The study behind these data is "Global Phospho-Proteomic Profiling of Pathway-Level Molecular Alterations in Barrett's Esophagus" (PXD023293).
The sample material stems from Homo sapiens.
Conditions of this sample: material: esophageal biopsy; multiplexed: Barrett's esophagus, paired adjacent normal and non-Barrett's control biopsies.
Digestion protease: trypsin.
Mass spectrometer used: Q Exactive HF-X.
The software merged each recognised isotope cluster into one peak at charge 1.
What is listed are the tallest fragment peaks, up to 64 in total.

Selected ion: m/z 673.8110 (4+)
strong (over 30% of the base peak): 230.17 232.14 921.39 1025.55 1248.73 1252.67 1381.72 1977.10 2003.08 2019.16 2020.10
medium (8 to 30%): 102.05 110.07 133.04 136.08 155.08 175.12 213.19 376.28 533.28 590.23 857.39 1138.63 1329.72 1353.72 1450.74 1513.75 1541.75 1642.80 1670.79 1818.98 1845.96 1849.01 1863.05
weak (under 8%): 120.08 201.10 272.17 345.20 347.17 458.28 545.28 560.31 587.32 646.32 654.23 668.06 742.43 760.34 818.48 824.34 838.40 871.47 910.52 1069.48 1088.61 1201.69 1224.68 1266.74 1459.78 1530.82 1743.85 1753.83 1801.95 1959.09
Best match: [TMT6plex]-YC[Carbamidomethyl]K[TMT6plex]DINEC[Carbamidomethyl]ETPGIC[Carbamidomethyl]M[Oxidation]N[Deamidated]GR (prob. 99%)
PTMs: a TMT 6/10/11-plex tag on the N-terminus, carbamidomethylation on C2, a TMT 6/10/11-plex tag on K3, carbamidomethylation on C8, carbamidomethylation on C14, oxidation on M15 and deamidation on N16; Precursor error: -0.7 ppm; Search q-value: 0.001; Protein: Fibrillin-1 (FBN1, P35555); Location: 610-627; Organism: Homo sapiens; Measured neutral mass: 2691.215 Da; Order not fixed by the main ion series: Y1-K3, G12-I13, C14-M15
What each peak is: 102.05 [imm. E], 133.04 [imm. C(cam)], 136.08 [imm. Y], 175.12 [y1], 230.17 [tag ion], 232.14 [y2], 347.17 [y3], 590.23 [y5-CH4SO], 654.23 [y5], 760.34 [y7-CH4SO], 824.34 [y7], 857.39 [y8-CH4SO], 910.52 [b3], 921.39 [y8], 1025.55 [b4], 1138.63 [b5], 1224.68 [a6], 1252.67 [b6], 1353.72 [a7], 1381.72 [b7], 1513.75 [a8], 1541.75 [b8], 1642.80 [a9], 1670.79 [b9], 1753.83 [b10-H2O]